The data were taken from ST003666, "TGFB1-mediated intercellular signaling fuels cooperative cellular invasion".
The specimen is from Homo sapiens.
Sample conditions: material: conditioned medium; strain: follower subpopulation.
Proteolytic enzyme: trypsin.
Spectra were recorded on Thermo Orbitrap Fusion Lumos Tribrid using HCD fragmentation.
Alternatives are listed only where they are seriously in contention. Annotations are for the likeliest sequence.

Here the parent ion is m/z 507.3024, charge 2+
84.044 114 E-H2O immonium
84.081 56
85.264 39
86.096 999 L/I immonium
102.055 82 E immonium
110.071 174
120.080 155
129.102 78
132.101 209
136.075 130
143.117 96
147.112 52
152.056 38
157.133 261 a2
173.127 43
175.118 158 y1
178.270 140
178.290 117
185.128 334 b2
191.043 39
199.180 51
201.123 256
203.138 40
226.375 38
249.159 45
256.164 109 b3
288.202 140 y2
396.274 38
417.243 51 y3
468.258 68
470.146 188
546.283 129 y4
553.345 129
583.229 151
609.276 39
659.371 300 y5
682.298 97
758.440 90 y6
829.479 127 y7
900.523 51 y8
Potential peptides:
  LAAVLEELR, 99%
Modified residues: none
Molecular formula: C45H80N12O14
Monoisotopic mass: 1012.5917 Da
Mass error: -1.4 ppm
Share of listed intensity explained: 54%
Backbone bonds with an ion: 8 of 8
Neutral mass: 1012.590 Da